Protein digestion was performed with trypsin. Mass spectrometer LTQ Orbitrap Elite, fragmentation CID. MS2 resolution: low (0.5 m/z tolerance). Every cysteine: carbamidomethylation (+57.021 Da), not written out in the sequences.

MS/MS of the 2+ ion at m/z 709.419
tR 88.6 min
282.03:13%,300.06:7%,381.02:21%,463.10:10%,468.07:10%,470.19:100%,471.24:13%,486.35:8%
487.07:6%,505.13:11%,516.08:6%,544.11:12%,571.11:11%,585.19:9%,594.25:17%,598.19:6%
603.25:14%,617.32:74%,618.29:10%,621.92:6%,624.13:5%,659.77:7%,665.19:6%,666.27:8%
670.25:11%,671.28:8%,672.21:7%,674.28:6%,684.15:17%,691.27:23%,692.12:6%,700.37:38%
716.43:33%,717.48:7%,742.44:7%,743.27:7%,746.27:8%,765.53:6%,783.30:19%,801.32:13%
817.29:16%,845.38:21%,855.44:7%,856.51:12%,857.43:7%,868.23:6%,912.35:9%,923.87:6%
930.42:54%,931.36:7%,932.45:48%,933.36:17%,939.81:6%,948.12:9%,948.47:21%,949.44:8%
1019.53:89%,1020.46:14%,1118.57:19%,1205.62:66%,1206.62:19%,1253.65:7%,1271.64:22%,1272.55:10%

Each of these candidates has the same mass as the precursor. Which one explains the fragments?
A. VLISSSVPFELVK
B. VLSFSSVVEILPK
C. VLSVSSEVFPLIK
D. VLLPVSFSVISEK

C, sequence VLSVSSEVFPLIK. Tally of matched b and y ions: 6 for A, 9 for B, 15 for C and 4 for D.

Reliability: very strong
Annotation: 470.19 = y4; 617.32 = y5; 716.43 = y6; 845.38 = y7; 932.45 = y8; 1019.53 = y9; 1118.57 = y10; 1205.62 = y11; 603.25 = y11(2+); 659.77 = y12(2+); 300.06 = b3; 486.35 = b5; 801.32 = b8; 948.47 = b9; 1271.64 = b12; 594.25 = y11-18(2+); 282.03 = b3-18; 783.30 = b8-18; 930.42 = b9-18; 1253.65 = b12-18; 674.28 = a7; 700.37 = p-18(2+); 471.24 = y4+i; 618.29 = y5+i; 717.48 = y6+i; 931.36 = b9-18+i; 933.36 = y8+i; 949.44 = b9+i; 1020.46 = y9+i; 1206.62 = y11+i; 1272.55 = b12+i